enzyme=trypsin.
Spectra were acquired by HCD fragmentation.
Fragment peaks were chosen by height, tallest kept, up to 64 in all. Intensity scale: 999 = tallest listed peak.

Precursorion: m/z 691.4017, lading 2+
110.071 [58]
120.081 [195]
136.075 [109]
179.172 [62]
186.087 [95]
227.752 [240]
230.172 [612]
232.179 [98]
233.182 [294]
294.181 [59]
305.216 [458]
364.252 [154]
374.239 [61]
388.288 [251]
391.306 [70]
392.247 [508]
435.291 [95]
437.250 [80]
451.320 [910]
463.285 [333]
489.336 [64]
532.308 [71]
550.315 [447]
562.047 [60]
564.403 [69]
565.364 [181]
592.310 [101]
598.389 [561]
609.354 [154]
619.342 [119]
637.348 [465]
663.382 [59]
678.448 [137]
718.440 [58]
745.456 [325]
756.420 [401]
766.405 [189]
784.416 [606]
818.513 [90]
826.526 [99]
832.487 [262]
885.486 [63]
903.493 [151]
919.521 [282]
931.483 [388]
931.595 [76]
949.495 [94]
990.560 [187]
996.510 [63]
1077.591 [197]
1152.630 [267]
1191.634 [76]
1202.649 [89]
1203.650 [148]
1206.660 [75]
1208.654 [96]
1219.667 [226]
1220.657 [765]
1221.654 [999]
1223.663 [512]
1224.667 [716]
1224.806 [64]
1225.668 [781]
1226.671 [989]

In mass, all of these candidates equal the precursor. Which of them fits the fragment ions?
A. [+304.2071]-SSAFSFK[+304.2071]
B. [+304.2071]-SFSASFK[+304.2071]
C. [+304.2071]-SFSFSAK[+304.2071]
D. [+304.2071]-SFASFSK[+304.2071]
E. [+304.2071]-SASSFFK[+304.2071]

E, that is, [+304.2071]-SASSFFK[+304.2071]. Compare the matched b and y ions: 8 for A, 6 for B, 4 for C, 4 for D and 12 for E.

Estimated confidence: very strong
Peak identities: 451.320 y1, 598.389 y2, 745.456 y3, 832.487 y4, 919.521 y5, 990.560 y6, 392.247 b1, 463.285 b2, 550.315 b3, 637.348 b4, 784.416 b5, 931.483 b6, 532.308 b3-18, 619.342 b4-18, 766.405 b5-18, 364.252 a1, 435.291 a2, 609.354 a4, 756.420 a5, 903.493 a6, 120.081 imm(F), 305.216 whole tag